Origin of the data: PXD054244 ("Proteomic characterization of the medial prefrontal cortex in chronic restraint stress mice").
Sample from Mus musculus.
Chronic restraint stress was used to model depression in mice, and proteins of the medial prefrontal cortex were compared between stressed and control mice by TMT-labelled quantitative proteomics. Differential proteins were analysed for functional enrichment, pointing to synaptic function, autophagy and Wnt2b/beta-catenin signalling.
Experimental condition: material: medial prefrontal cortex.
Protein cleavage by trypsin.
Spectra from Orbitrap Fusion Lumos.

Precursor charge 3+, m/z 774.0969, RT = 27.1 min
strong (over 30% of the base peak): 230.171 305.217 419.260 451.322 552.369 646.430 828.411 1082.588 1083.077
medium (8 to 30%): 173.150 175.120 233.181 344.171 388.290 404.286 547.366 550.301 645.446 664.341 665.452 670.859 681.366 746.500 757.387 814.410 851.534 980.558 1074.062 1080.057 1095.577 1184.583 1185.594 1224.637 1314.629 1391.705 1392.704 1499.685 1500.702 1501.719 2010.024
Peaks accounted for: y1 (451.322); y2 (552.369); y3 (665.452); y6 (980.558); y7 (1095.577); y8 (1224.637); b1 (419.260); b2 (550.301); b3 (664.341); b6^2+ (670.859); b9^2+ (828.411); cleaved tag (305.217)
Proposed peptides:
  (tmtpro)-NMNK(tmtpro)EDEGEITK(tmtpro)	high, 99%
Mods: a TMTpro tag on the N-terminus, a TMTpro tag on K4 and a TMTpro tag on K12 | Calculated mass: 2319.2562 Da | Explained intensity: 36% | Backbone bonds with an ion: 9 of 11 | Source protein: Tenascin (Tnc, Q80YX1) | Residues: 748-759 | Order not fixed by the main ion series: E7-E9